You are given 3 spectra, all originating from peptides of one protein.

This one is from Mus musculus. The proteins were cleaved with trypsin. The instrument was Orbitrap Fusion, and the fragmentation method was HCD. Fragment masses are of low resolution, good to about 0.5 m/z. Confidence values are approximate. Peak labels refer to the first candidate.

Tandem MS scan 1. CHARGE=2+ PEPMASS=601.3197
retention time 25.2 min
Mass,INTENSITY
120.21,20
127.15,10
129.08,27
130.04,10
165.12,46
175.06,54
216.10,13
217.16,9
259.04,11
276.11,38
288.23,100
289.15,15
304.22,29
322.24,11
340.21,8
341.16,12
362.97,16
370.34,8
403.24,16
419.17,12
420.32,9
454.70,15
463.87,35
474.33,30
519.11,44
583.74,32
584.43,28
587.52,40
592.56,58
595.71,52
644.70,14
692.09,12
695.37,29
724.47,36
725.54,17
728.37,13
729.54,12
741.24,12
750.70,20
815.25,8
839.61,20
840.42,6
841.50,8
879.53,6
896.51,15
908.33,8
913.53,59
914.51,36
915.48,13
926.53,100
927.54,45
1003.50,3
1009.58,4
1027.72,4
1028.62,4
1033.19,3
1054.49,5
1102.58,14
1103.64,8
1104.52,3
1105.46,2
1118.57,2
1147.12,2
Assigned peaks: 175.06 (y1); 259.04 (b2-NH3); 276.11 (b2); 288.23 (y2); 362.97 (y6²⁺); 370.34 (y3-NH3); 463.87 (y8²⁺); 474.33 (y4); 587.52 (y5); 592.56 (parent-H2O²⁺); 724.47 (y6); 725.54 (y6+i); 728.37 (b6); 815.25 (b7); 839.61 (y7); 840.42 (y7+i); 896.51 (b8-H2O); 926.53 (y8); 927.54 (y8+i); 1009.58 (b9-H2O); 1027.72 (b9); 1054.49 (y9)
Possible peptides:
  FQSDHLSVLR | 99%

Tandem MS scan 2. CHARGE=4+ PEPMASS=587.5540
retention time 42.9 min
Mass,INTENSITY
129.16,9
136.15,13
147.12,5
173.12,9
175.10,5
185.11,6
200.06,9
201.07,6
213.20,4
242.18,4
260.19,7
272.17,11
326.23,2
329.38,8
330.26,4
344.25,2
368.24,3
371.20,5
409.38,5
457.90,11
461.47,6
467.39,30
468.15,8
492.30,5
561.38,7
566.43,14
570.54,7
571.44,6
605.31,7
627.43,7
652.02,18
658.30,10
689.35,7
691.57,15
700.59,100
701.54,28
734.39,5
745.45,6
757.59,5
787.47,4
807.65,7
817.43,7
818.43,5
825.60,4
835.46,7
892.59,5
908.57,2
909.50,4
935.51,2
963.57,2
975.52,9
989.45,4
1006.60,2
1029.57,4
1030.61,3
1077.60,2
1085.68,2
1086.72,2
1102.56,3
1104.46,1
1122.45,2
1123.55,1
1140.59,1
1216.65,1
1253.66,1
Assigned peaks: 129.16 (y1-H2O); 136.15 (imm Y); 147.12 (y1); 200.06 (b2); 242.18 (y2-H2O); 260.19 (y2); 467.39 (y13³⁺); 492.30 (b4); 605.31 (b5); 652.02 (y12²⁺); 691.57 (y13-H2O²⁺); 700.59 (y13²⁺); 734.39 (b6); 787.47 (y7-H2O); 807.65 (y15²⁺); 817.43 (b7-H2O); 835.46 (b7); 892.59 (y8); 1029.57 (y9); 1030.61 (y9+i)
Possible peptides:
  AQEYLETLPSGEHSGVNKFLK | 99%

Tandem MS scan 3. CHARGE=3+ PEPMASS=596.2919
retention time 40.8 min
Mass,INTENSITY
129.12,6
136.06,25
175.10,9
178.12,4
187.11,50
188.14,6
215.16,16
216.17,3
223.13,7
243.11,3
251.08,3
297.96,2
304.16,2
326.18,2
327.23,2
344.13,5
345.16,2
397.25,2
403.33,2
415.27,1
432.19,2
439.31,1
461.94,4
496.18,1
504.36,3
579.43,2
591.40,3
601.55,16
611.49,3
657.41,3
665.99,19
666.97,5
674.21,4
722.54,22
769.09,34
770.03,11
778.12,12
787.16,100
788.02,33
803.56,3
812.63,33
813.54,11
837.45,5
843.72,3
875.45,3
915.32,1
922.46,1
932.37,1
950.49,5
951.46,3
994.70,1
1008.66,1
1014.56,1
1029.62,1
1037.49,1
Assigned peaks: 136.06 (imm Y); 175.10 (y1); 223.13 (a2); 251.08 (b2); 304.16 (y2); 432.19 (y3); 611.49 (y9²⁺); 722.54 (b6); 769.09 (y12²⁺); 803.56 (y13-H2O²⁺); 812.63 (y13²⁺)
Possible peptides:
  YSSLDRDLIEYQER | 99%

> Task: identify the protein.
DENN domain-containing protein 2A (Dennd2a, Q8C4S8).

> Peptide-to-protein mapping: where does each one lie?
FQSDHLSVLR (154-163), YSSLDRDLIEYQER (542-555), AQEYLETLPSGEHSGVNKFLK (968-988).

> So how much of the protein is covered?
45/1000 residues (4%).